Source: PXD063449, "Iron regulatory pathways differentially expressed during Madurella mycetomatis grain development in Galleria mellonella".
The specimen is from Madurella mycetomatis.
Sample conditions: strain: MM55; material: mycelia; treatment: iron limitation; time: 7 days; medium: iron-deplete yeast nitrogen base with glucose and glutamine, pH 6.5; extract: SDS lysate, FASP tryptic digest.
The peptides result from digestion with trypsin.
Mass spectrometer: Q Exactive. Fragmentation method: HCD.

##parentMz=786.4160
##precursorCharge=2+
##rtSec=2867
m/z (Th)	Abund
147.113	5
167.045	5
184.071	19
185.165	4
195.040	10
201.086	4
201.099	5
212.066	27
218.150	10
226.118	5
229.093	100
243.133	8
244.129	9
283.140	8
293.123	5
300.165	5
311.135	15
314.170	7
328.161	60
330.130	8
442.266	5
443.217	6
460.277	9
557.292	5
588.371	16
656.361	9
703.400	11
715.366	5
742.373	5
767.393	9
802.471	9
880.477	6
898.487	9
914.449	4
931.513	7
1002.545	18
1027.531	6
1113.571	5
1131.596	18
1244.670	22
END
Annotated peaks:
- y1, 147.113
- y2, 218.150
- y4, 460.277
- y5, 588.371
- y6, 703.400
- y7, 802.471
- y8, 931.513
- y9, 1002.545
- y10, 1131.596
- y11, 1244.670
- b2, 229.093
- b3, 328.161
- y4-H2O, 442.266
- y10-H2O, 1113.571
- y10-H2O^2, 557.292
- b2-NH3, 212.066
- b3-NH3, 311.135
- a2, 201.099
- a3, 300.165
- EA internal, 201.086
- LE internal, 243.133
- DK internal, 244.129
- LEA internal, 314.170
- EAE internal, 330.130
- LEAE internal, 443.217
Candidate: NNVLEAEVDKLEAK
Match confidence: 99%
Modifications: none
Calculated monoisotopic mass: 1570.8203 Da
From protein: Tropomyosin-1 (MMYC01_205753, A0A175W2K5)
Position in protein: 50-63
Measured neutral mass: 1570.817 Da